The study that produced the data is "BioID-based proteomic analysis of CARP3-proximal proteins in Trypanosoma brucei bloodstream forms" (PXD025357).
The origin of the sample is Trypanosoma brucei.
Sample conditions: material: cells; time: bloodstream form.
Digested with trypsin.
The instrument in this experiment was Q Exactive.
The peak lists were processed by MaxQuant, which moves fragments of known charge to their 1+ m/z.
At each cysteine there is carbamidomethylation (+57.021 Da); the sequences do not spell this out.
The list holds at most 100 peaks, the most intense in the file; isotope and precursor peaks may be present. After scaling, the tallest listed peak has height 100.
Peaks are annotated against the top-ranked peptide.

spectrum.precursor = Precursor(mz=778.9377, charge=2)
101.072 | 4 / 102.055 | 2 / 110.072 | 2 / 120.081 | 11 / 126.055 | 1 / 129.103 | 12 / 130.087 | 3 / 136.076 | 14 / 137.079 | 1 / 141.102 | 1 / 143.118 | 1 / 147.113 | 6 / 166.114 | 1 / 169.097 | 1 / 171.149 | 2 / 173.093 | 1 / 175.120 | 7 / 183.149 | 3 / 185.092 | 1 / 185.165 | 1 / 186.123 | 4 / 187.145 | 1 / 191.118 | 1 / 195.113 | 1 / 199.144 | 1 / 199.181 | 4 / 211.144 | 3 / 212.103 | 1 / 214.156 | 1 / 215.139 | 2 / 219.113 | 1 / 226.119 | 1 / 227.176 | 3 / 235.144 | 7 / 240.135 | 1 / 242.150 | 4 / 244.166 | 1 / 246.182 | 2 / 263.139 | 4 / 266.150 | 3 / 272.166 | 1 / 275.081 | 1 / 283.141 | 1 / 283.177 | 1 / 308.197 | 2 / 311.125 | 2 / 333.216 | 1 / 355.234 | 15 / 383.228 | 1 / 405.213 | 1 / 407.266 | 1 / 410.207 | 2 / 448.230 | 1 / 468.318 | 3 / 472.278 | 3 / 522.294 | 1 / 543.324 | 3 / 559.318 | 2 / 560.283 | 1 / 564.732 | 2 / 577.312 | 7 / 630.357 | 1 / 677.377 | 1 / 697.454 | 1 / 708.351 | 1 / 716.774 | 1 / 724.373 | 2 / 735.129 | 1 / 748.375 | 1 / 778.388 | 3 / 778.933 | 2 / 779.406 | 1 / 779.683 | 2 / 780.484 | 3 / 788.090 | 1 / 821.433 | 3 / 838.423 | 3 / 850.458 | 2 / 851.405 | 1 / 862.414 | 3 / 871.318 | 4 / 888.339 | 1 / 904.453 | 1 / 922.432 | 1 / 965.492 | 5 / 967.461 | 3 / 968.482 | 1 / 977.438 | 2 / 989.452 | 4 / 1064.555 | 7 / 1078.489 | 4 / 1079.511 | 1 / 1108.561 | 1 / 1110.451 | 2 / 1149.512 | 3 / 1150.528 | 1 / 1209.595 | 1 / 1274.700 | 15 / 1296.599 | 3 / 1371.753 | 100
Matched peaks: 147.11 (y1), 246.18 (y2), 333.22 (y3), 850.46 (y8), 965.49 (y9), 1064.56 (y10), 1274.70 (y12), 1371.75 (y13), 186.12 (b2), 283.18 (b3), 577.31 (b11 2+), 129.10 (y1-H2O), 130.09 (y1-NH3), 677.38 (y13-H2O 2+), 169.10 (b2-NH3), 266.15 (b3-NH3), 778.93 (precursor 2+), 183.15 (int(PI-CO)), 191.12 (int(FA-CO)), 195.11 (int(PP)), 211.14 (int(PI)), 219.11 (int(FA)), 308.20 (int(PPI)), 405.21 (int(FASV)), 407.27 (int(PPIV)), 522.29 (int(PPIVD)), 102.06 (immonium E), 120.08 (immonium F)
Leading candidate: GKPPIVDGELFASVK
Probability correct: 99%
Mods: none | Molecular formula: C72H117N17O21 | Mass error: -0.1 ppm | Explained intensity: 55% | Protein: Nuclear migration protein nudC (Tb07.5F10.150, Q57UQ9) | Taxon: Trypanosoma brucei